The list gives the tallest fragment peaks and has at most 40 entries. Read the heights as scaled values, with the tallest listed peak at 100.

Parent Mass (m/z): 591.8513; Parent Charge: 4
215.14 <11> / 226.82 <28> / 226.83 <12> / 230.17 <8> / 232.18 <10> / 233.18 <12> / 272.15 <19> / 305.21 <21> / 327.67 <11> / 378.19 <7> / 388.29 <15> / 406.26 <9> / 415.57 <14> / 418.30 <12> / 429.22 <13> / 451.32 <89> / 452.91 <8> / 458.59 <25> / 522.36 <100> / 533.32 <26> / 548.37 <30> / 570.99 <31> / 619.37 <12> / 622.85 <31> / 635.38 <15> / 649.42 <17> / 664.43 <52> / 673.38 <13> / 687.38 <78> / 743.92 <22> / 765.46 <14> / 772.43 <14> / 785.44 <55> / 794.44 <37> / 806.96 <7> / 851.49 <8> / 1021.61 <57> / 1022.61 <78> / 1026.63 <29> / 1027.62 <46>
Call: TGRNPQTGK(+304.21)EITIAAAK(+304.21) (confidence 99%)
Chemical formula: C90[13C]14H180N26[15N]4O31
Monoisotopic mass: 2363.3782 Da
Precursor error: -0.9 ppm
Cleavages seen: 10 of 16
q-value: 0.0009
Residues whose order the peaks leave open: T1-N4, P5-Q6, G8-K9
Assignments:
451.32  y1
522.36  y2
664.43  y4
429.22  b4
327.67  b6++
378.19  b7++
622.85  b9++
415.57  b9+++
687.38  b10++
458.59  b10+++
743.92  b11++
794.44  b12++
785.44  b12-H2O++
215.14  internal-IT
619.37  internal-GK(+304.21)E
305.21  intact tag

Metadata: Enzyme used for proteolysis: trypsin. The mass spectrometer used for acquisition was Orbitrap Fusion Lumos.